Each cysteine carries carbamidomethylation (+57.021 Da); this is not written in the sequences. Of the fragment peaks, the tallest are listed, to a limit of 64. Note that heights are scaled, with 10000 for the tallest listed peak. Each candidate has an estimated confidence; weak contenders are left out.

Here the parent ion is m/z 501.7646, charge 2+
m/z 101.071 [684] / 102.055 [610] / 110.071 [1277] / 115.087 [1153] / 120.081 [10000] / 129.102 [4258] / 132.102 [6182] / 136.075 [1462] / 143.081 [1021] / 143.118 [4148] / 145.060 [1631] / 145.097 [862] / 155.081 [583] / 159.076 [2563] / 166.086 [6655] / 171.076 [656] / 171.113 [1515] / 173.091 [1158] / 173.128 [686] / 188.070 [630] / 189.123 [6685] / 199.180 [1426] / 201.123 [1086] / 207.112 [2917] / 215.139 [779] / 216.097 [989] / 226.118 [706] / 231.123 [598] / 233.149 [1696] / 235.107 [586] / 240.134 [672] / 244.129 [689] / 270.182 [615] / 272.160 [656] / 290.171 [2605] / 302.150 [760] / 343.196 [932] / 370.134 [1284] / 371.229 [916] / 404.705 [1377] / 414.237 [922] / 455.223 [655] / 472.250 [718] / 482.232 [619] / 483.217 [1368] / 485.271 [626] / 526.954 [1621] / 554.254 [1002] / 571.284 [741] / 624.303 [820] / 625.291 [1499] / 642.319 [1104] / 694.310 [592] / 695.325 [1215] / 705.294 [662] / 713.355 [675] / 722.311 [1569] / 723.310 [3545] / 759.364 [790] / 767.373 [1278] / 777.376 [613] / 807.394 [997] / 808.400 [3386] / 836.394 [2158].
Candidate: SGAGNIAAATGL
Conf.: 0.99
Molecular formula: C41H71N13O16
Monoisotopic mass: 1001.5142 Da
Matched intensity: 32%
Protein's organism: Homo sapiens
Measured neutral mass: 1001.515 Da
Fragment annotation:
- 132.102: y1
- 189.123: y2
- 290.171: y3
- 145.060: b2
- 216.097: b3
- 571.284: b7
- 642.319: b8
- 713.355: b9
- 171.113: y2-H2O
- 272.160: y3-H2O
- 343.196: y4-H2O
- 414.237: y5-H2O
- 485.271: y6-H2O
- 370.134: b5-NH3
- 482.232: b6-H2O
- 483.217: b6-NH3
- 554.254: b7-NH3
- 624.303: b8-H2O
- 625.291: b8-NH3
- 226.118: int. AAT-H2O
- 244.129: int. AAT

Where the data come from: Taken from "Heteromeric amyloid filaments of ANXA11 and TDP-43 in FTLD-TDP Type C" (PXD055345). The sample was obtained from Homo sapiens. Conditions of this sample: material: prefrontal cortex, sarkosyl-insoluble filament extract; clinical group: FTLD-TDP type C; extract: sarkosyl-insoluble, chymotrypsin digest; fraction: 2. Cleavage enzyme: chymotrypsin. The peptide ions were fragmented by HCD; the mass spectrometer was Q Exactive Plus.